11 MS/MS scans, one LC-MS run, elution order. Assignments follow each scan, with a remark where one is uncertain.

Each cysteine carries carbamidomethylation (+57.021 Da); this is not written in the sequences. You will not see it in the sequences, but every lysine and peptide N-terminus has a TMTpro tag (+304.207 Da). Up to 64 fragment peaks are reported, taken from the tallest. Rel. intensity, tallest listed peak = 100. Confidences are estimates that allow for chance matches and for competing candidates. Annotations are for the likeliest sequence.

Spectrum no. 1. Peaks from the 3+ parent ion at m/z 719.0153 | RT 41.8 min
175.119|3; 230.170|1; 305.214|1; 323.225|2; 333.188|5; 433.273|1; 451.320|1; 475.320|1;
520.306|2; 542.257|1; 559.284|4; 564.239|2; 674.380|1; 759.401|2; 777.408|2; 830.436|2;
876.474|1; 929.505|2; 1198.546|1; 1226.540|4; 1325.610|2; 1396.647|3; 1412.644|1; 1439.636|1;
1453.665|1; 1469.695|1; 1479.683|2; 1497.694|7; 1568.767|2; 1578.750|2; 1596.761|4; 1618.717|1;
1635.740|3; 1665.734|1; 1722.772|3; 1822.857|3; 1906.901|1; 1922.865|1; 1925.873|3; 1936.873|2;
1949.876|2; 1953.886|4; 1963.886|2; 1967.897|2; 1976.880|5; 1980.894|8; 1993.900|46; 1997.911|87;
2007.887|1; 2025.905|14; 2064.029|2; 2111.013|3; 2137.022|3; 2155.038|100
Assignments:
175.119 → y1 +R
333.188 → y3 +TG
559.284 → y5 +PE
759.401 → y7 +TV
830.436 → y8 +A
929.505 → y9 +V
1635.740 → y16
1722.772 → y17 +S
433.273 → b1 +Q
520.306 → b2 +S
674.380 → b4 +PG
1226.540 → b9
1325.610 → b10 +V
1396.647 → b11 +A
1497.694 → b12 +T
1596.761 → b13 +V
1822.857 → b15 +PE
542.257 → y5-17
1618.717 → y16-17
1479.683 → b12-18
1578.750 → b13-18
1963.886 → b17-17
1198.546 → a9
1469.695 → a12
1568.767 → a13
2155.038 → prec
305.214 → tag ion
Interpretation: QSPGPCGSEVATVPETGR, carrying a sodium ion in place of a proton (+21.982 Da) at an undetermined site
How sure: good
Measured neutral mass: 2154.024 Da

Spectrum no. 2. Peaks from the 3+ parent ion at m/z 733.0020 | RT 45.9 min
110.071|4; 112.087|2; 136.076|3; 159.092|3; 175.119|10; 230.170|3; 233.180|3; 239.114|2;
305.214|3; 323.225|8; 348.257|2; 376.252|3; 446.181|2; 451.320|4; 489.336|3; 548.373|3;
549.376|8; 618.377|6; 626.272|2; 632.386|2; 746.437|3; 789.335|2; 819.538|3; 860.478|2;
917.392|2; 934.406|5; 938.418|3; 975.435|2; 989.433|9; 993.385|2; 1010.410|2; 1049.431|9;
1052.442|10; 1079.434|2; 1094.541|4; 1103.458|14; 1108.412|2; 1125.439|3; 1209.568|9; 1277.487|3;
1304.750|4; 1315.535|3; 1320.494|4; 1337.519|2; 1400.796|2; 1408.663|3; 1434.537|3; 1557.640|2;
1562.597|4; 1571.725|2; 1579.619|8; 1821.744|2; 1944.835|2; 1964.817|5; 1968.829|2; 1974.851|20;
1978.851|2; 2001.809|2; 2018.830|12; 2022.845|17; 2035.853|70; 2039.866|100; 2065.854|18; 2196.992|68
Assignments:
175.119 → y1 +R
626.272 → y4 +YCQ
789.335 → y5 +Y
917.392 → y6 +Q
1103.458 → y8 +DA
1337.519 → y10 +PD[Cation:Na]
1579.619 → y12 +QN
1821.744 → y14 +LE
376.252 → b1 +A
489.336 → b2 +L
618.377 → b3 +E
746.437 → b4 +Q
860.478 → b5 +N
1094.541 → b7 +PD[Cation:Na]
1209.568 → b8 +D
1408.663 → b10 +AQ
1571.725 → b11 +Y
446.181 → y3-17
1320.494 → y10-17
1434.537 → y11-17
1562.597 → y12-17
348.257 → a1
2196.992 → prec
112.087 → imm R-17
136.076 → imm Y
305.214 → tag ion
Interpretation: ALEQNPDDAQYYCQR with a sodium ion in place of a proton (+21.982 Da) (unlocalised)
How sure: good
Measured neutral mass: 2195.984 Da

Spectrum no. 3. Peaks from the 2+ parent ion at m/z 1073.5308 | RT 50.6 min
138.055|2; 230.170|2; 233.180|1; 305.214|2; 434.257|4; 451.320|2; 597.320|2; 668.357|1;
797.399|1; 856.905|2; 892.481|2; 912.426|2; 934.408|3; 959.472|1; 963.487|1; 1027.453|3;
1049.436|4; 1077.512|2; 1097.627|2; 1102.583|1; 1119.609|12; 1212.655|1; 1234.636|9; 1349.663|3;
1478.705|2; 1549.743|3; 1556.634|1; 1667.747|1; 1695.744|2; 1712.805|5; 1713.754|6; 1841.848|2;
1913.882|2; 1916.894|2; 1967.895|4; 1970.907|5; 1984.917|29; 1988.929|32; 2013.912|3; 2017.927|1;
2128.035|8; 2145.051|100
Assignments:
451.320 → y1 +K
1097.627 → y6
1234.636 → y7 +D[Cation:Na]
1349.663 → y8 +D
1478.705 → y9 +E
1549.743 → y10 +A
1712.805 → y11 +Y
856.905 → y11^2
434.257 → b1 +E
597.320 → b2 +Y
668.357 → b3 +A
797.399 → b4 +E
912.426 → b5 +D
1049.436 → b6 +D[Cation:Na]
1695.744 → b11
1667.747 → a11
305.214 → tag ion
Interpretation: EYAEDDNIYQQK and a sodium ion in place of a proton (+21.982 Da), position not fixed by the fragments
How sure: good
Measured neutral mass: 2145.047 Da

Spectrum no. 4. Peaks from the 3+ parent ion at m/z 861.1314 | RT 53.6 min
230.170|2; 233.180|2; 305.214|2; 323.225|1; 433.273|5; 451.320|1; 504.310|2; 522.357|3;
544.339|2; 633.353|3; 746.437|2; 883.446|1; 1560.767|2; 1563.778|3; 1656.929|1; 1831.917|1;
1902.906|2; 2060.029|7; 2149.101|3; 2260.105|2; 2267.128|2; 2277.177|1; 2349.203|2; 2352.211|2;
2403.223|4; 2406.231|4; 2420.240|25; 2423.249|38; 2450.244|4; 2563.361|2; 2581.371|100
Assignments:
451.320 → y1 +K
522.357 → y2 +A
2149.101 → y13
433.273 → b1 +Q
504.310 → b2 +A
633.353 → b3 +E
746.437 → b4 +L
883.446 → b5 +D[Cation:Na]
1831.917 → b10
2060.029 → b12 +ID
2581.371 → prec
305.214 → tag ion
Interpretation: QAELDEEEKEIDAK, carrying a sodium ion in place of a proton (+21.982 Da) at an undetermined site
How sure: tentative
Measured neutral mass: 2580.372 Da

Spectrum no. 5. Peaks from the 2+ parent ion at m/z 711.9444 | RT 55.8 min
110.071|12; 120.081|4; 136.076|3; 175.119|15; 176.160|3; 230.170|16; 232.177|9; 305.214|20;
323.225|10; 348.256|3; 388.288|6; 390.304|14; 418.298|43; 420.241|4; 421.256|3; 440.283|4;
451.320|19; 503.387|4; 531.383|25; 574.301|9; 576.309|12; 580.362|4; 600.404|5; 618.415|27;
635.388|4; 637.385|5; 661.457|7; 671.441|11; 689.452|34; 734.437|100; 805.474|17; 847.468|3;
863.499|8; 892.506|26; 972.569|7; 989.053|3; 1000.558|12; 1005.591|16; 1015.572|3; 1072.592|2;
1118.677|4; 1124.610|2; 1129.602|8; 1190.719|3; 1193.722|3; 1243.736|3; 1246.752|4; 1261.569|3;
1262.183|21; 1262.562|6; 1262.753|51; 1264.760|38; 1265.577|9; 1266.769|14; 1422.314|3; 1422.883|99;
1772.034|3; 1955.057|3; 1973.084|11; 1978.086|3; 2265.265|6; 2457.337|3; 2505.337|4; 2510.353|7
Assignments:
451.320 → y1 +K
580.362 → y2 +E
637.385 → y3 +G
734.437 → y4 +P
805.474 → y5 +A
892.506 → y6 +S
1005.591 → y7 +I
418.298 → b1 +L
531.383 → b2 +I
618.415 → b3 +S
689.452 → b4 +A
972.569 → b7 +PGE
600.404 → b3-18
671.441 → b4-18
390.304 → a1
503.387 → a2
661.457 → a4
1422.883 → prec
305.214 → tag ion
Interpretation: LISAPGEK
How sure: firm
Calculated mass: 1421.8739 Da
Share of listed intensity explained: 57%
Cleavages seen: 7 of 7
Measured neutral mass: 1421.874 Da

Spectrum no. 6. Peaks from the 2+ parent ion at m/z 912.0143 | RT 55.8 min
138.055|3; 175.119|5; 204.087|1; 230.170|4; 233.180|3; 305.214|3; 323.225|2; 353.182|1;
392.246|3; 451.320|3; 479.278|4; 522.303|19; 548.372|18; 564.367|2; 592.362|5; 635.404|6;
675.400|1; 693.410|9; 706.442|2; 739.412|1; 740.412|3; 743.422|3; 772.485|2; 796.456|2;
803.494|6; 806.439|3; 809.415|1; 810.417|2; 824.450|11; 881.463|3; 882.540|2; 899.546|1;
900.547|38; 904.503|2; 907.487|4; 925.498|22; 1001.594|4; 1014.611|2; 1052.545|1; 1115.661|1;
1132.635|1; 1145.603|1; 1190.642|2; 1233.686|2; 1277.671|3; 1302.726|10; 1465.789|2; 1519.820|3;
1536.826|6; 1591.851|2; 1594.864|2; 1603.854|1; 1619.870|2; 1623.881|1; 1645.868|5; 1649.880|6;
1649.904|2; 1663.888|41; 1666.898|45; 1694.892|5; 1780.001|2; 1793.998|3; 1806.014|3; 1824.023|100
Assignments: none
Interpretation: no reliable match
Measured neutral mass: 1822.014 Da

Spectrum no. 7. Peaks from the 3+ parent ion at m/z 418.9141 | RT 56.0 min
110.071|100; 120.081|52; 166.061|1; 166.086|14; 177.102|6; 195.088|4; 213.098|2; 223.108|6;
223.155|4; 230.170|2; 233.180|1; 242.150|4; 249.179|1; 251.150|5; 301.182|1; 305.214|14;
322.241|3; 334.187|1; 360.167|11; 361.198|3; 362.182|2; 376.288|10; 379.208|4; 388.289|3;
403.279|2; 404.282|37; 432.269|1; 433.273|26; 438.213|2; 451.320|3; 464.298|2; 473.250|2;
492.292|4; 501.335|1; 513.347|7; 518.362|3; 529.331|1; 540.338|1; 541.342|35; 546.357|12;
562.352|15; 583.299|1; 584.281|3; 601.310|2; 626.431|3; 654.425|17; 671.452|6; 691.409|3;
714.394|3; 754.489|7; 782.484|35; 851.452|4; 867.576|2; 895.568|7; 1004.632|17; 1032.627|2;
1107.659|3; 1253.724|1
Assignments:
166.086 → y1 +F
223.108 → y2 +G
360.167 → y3 +H
473.250 → y4 +L
601.310 → y5 +Q
714.394 → y6 +L
851.452 → y7 +H
404.282 → b1 +V
541.342 → b2 +H
654.425 → b3 +L
782.484 → b4 +Q
895.568 → b5 +L
1032.627 → b6 +H
584.281 → y5-17
376.288 → a1
513.347 → a2
626.431 → a3
754.489 → a4
867.576 → a5
1004.632 → a6
195.088 → internal HG
223.155 → internal HL-28
242.150 → internal LQ
251.150 → internal HL
379.208 → internal HLQ
492.292 → internal HLQL
110.071 → imm H
120.081 → imm F
305.214 → tag ion
Interpretation: VHLQLHGF
How sure: firm
Calculated mass: 1253.7205 Da
Share of listed intensity explained: 79%
Cleavages seen: 7 of 7
Measured neutral mass: 1253.720 Da

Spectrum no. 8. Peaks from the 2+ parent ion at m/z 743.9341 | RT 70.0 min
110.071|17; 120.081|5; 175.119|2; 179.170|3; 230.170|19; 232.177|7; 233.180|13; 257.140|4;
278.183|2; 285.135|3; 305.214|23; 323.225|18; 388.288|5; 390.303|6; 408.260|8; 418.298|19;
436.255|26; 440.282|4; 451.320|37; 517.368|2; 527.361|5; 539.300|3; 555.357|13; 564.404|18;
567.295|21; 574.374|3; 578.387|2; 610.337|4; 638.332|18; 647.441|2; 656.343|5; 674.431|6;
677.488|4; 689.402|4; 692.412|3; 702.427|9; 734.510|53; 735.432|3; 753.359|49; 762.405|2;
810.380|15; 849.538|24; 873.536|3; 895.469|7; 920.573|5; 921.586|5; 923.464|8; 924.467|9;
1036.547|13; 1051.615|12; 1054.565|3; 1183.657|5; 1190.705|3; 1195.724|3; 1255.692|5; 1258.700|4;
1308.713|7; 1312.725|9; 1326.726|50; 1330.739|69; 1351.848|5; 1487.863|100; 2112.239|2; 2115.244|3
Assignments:
451.320 → y1 +K
564.404 → y2 +L
677.488 → y3 +I
734.510 → y4 +G
849.538 → y5 +N[Deamidated]
920.573 → y6 +A
1051.615 → y7 +M
436.255 → b1 +M
567.295 → b2 +M
638.332 → b3 +A
753.359 → b4 +N[Deamidated]
810.380 → b5 +G
923.464 → b6 +I
1036.547 → b7 +L
408.260 → a1
539.300 → a2
610.337 → a3
895.469 → a6
305.214 → tag ion
924.467 → b6+i
Interpretation: MMAN[Deamidated]GILK
How sure: firm
Calculated mass: 1485.8544 Da
Share of listed intensity explained: 44%
Cleavages seen: 7 of 7
Measured neutral mass: 1485.854 Da

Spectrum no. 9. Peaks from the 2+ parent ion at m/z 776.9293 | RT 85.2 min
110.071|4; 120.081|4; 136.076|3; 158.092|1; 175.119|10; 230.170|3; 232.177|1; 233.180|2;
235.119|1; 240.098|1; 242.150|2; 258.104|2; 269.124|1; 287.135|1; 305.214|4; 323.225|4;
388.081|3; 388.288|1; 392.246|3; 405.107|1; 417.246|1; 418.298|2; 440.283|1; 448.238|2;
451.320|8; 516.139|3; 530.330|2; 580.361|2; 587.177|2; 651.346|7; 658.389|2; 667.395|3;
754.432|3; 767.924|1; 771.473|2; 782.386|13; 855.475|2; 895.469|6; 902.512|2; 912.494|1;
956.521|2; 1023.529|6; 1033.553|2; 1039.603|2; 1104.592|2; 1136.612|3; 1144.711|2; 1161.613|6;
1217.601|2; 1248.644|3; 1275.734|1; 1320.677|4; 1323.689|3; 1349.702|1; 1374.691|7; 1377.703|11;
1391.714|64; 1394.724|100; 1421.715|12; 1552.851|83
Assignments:
175.119 → y1 +R
417.246 → y3 +LE
530.330 → y4 +L
658.389 → y5 +Q
771.473 → y6 +L
902.512 → y7 +M
1033.553 → y8 +M
1104.592 → y9 +A
1161.613 → y10 +G
392.246 → b1 +S
651.346 → b4 +GAM
782.386 → b5 +M
895.469 → b6 +L
1023.529 → b7 +Q
1136.612 → b8 +L
158.092 → y1-17
287.135 → y2-17
767.924 → prec-18^2
1552.851 → prec
305.214 → tag ion
Interpretation: SGAMMLQLLER
How sure: firm
Calculated mass: 1551.8438 Da
Share of listed intensity explained: 36%
Cleavages seen: 9 of 10
Measured neutral mass: 1551.844 Da

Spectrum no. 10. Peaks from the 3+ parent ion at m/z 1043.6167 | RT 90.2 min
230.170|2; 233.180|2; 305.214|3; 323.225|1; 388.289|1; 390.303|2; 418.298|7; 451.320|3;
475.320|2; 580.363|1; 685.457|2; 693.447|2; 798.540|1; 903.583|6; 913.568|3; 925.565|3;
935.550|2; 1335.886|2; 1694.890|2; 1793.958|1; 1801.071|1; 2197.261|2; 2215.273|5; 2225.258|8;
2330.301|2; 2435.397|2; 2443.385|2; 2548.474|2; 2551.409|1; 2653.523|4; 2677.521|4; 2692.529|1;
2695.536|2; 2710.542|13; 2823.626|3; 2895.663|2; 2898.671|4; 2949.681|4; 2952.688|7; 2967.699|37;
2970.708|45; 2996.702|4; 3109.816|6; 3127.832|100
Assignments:
451.320 → y1 +K
580.363 → y2 +E
693.447 → y3 +L
903.583 → y5 +PI
1335.886 → y6 +K
1801.071 → y10
418.298 → b1 +I
475.320 → b2 +G
685.457 → b4 +PI
798.540 → b5 +L
913.568 → b6 +D
1694.890 → b13
1793.958 → b14 +V
390.303 → a1
305.214 → tag ion
Interpretation: IGPILDNSTLQSEVKPILEK, carrying a sodium ion in place of a proton (+21.982 Da) at an undetermined site
How sure: tentative
Measured neutral mass: 3127.828 Da

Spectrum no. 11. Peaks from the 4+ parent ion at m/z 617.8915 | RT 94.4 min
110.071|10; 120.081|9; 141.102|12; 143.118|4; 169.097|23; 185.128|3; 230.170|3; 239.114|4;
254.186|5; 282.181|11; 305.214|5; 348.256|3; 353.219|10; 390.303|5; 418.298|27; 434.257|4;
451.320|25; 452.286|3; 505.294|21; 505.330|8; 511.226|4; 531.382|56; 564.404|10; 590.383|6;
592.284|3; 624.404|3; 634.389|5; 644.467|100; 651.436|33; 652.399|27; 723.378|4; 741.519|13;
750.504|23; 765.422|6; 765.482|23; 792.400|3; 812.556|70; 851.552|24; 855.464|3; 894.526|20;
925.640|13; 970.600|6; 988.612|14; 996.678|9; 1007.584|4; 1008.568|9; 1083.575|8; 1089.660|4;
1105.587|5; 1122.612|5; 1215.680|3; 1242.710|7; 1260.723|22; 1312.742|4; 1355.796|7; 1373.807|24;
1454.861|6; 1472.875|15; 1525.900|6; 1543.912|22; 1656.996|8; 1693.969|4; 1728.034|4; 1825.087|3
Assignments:
451.320 → y1 +K
564.404 → y2 +I
651.436 → y3 +S
750.504 → y4 +V
851.552 → y5 +T
988.612 → y6 +H
1089.660 → y7 +T
1260.723 → y9 +GN
1373.807 → y10 +L
1472.875 → y11 +V
1543.912 → y12 +A
1656.996 → y13 +I
1728.034 → y14 +A
1825.087 → y15 +P
418.298 → b1 +L
531.382 → b2 +L
644.467 → b3 +I
741.519 → b4 +P
812.556 → b5 +A
925.640 → b6 +I
996.678 → b7 +A
970.600 → y6-18
1242.710 → y9-18
1355.796 → y10-18
1454.861 → y11-18
1525.900 → y12-18
390.303 → a1
141.102 → internal PA-28
169.097 → internal PA
185.128 → internal AI
239.114 → internal TH
282.181 → internal IPA
353.219 → internal PAIA
452.286 → internal PAIAV
110.071 → imm H
305.214 → tag ion
Interpretation: LLIPAIAVLGNTHTVSIK
How sure: firm
Calculated mass: 2467.5387 Da
Share of listed intensity explained: 76%
Cleavages seen: 16 of 17
Measured neutral mass: 2467.537 Da

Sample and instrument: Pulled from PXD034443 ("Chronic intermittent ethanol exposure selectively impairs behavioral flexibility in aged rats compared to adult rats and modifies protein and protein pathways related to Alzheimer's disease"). Organism of origin: Rattus norvegicus. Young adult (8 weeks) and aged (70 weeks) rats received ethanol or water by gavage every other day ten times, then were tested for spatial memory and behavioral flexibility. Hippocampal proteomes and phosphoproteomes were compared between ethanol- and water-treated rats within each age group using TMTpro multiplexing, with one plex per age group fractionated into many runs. Digestion of the proteins employed trypsin. MS used: Q Exactive HF.